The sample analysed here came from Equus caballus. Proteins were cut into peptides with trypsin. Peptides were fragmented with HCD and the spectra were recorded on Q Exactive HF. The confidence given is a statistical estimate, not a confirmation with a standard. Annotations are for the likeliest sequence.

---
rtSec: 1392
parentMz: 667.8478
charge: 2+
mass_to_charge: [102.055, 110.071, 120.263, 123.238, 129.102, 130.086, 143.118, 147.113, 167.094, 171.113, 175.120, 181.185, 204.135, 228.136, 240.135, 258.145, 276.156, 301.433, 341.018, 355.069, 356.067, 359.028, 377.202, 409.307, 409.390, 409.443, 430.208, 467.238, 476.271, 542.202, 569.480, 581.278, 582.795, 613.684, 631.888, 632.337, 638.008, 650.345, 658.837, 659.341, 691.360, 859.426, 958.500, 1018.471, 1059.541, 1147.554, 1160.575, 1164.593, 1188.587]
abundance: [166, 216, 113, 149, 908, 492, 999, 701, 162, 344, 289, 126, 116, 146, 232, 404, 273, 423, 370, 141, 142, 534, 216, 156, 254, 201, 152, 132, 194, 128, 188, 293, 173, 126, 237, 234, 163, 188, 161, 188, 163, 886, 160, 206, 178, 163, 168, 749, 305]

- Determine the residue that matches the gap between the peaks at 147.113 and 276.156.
  The separation is 129.043, consistent with glutamate (E) at residue mass 129.043.

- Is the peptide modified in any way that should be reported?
  No, none.

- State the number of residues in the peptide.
  Length: 13 residues.

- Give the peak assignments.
  102.055: imm(E), 129.102: y1-18, 130.086: y1-17, 143.118: a2, 147.113: y1, 171.113: b2, 228.136: b3, 258.145: y2-18, 276.156: y2, 377.202: y3, 476.271: y4, 582.795: y11(2+), 632.337: y12(2+), 658.837: precursor-18(2+), 659.341: precursor-17(2+), 859.426: b9, 958.500: b10, 1059.541: b11, 1147.554: y11-17, 1164.593: y11, 1188.587: b12

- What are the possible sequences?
  AVGSSSRVDVTEK (near certain, 99%)

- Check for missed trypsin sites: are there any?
  1; cleavage was missed after R7.

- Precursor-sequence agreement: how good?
  Taking 667.8492 as the calculated m/z, the error equals -2.0 ppm.